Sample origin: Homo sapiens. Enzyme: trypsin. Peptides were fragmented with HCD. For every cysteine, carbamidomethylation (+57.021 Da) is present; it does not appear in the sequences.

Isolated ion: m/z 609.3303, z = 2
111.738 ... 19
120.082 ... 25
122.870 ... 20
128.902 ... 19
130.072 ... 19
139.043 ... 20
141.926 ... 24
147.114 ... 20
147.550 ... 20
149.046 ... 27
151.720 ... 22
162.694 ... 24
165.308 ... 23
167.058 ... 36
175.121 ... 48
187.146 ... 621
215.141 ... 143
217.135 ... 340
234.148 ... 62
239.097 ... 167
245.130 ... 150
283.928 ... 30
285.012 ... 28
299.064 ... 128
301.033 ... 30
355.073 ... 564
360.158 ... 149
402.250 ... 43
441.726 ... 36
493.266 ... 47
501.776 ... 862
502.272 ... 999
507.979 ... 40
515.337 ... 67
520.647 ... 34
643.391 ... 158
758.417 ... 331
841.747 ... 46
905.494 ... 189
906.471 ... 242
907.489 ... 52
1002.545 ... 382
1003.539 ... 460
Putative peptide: TLPFDQLVQR via the M+1 peak, strong, 90%
Mods: none; Chemical formula: C55H89N15O16; Monoisotopic mass: 1215.6612 Da; Cleavages seen: 7 of 9; Protein: tRNA wybutosine-synthesizing protein 5 (TYW5, A2RUC4); Order not fixed by the main ion series: T1-L2, V8-Q9
Assignments: 120.08: immonium F, 175.12: y1, 187.15: a2, 215.14: b2, 217.14: int(PF-CO), 245.13: int(PF), 360.16: int(PFD), 402.25: y3, 493.27: y8-NH3++, 501.78: y8++, 515.34: y4, 643.39: y5, 758.42: y6, 905.49: y7, 1002.55: y8